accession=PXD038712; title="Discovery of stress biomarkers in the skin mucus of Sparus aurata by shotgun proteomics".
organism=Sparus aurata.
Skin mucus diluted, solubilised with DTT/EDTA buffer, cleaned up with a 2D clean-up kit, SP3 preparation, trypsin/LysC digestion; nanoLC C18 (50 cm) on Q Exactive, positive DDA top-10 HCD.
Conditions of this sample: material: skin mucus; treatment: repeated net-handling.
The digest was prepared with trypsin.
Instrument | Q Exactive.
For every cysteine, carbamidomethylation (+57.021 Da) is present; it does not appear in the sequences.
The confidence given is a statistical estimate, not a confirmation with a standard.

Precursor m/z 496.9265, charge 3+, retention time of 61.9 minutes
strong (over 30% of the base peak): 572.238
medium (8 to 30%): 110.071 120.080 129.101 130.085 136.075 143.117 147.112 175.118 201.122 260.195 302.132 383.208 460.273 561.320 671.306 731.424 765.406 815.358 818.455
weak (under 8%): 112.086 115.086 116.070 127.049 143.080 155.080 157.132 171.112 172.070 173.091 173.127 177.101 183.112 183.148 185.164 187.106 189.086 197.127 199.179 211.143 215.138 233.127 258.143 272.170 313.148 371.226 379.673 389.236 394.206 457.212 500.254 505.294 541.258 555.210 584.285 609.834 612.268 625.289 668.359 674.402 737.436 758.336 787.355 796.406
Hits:
  RNGEDVSGLTAELK [99%]
Theoretical neutral mass: 1487.7580 Da
Error: -0.2 ppm
Matched intensity: 63%
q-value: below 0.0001
Protein: Glutathione S-transferase omega (GSTO1, A0A671WJM6)
Species: Sparus aurata
Peak assignments: 572.238: b5; 561.320: y5; 129.101: y1-H2O; 147.112: y1; 818.455: y8; 671.306: b6; 260.195: y2; 731.424: y7; 815.358: b8; 130.085: y1-NH3; 460.273: y4; 143.117: GL-CO internal; 302.132: DVS internal; 215.138: LT internal; 457.212: b4; 173.091: TA internal; 674.402: y6; 197.127: LT-H2O internal; 371.226: y3-H2O; 187.106: VS internal; 389.236: y3; 555.210: b5-NH3; 379.673: b7²⁺; 258.143: SGL internal; 172.070: NG internal; 758.336: b7; 155.080: TA-H2O internal; 112.086: imm. R-NH3; 171.112: GL internal